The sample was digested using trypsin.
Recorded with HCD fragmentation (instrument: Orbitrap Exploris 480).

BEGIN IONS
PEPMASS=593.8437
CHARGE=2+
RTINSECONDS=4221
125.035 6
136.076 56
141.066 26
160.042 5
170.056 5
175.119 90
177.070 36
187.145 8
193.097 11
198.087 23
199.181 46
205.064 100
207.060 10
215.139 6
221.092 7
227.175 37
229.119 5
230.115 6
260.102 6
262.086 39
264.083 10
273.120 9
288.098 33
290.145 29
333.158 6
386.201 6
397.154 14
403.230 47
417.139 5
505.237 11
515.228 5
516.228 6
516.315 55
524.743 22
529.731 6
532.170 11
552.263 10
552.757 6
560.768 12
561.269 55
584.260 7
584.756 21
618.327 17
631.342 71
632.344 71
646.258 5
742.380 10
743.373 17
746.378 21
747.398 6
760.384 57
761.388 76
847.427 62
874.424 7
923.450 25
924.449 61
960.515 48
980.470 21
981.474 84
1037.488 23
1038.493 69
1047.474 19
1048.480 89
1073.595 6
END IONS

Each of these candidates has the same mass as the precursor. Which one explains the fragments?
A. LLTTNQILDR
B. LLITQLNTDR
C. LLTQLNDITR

B, sequence LLITQLNTDR.

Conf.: 99%
Peak assignments: 175.12 (y1); 290.15 (y2); 505.24 (y4); 618.33 (y5); 746.38 (y6); 847.43 (y7); 960.52 (y8); 1073.60 (y9); 227.18 (b2); 273.12 (y2-NH3); 199.18 (a2)
Probable co-eluting peptide: M(ox)GGYEDILDR, charge 2, m/z 592.77; its peaks: 205.06 (b2); 262.09 (b3); 403.23 (y3); 516.32 (y4); 631.34 (y5); 760.38 (y6); 923.45 (y7); 980.47 (y8); 1037.49 (y9)